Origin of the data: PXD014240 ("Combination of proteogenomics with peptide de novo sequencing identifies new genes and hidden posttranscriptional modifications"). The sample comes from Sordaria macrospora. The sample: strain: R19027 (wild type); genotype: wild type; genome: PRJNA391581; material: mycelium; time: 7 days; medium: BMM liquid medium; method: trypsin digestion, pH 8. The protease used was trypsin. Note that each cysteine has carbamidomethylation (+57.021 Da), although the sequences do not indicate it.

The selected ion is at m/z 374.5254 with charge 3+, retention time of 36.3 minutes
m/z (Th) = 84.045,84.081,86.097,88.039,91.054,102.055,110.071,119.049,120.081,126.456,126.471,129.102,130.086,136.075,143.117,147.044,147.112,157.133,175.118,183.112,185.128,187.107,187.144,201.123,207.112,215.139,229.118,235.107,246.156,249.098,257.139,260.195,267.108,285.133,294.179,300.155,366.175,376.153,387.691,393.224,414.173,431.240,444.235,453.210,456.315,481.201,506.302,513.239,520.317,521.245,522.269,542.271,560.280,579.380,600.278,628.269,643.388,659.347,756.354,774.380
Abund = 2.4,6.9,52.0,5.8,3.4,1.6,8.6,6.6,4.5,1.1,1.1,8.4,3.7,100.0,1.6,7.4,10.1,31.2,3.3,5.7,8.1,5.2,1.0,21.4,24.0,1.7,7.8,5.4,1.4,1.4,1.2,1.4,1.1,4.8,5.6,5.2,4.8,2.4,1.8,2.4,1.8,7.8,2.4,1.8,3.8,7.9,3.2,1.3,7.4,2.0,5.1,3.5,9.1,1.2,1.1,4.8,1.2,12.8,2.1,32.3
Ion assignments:
y1 +K	147.112
y2 +F	294.179
y3 +H	431.240
y4 +E	560.280
y5 +V	659.347
y6 +D	774.380
y6 2+	387.691
y7 2+ +L	444.235
b2 +YA	235.107
y1-H2O	129.102
y1-NH3	130.086
y4-H2O	542.271
y6-H2O	756.354
a2	207.112
internal-AL-CO	157.133
internal-AL	185.128
internal-LD-CO	201.123
internal-LD	229.118
internal-EH-H2O	249.098
internal-HF-CO	257.139
internal-EH	267.108
internal-HF	285.133
internal-ALD	300.155
internal-VEH	366.175
internal-EHF	414.173
internal-DVEH	481.201
imm(E-H2O)	84.045
imm(K-NH3)	84.081
imm(L/I)	86.097
imm(D)	88.039
imm(E)	102.055
imm(H)	110.071
imm(F)	120.081
imm(Y)	136.075
Possible identities: {"YALDVEHFK": "99%"}
PTMs: none | Calculated mass: 1120.5553 Da | Intensity explained: 84% | Backbone bonds with an ion: 7 of 8 | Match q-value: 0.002 | Neutral mass: 1120.554 Da | Stretches of unproven order: Y1-A2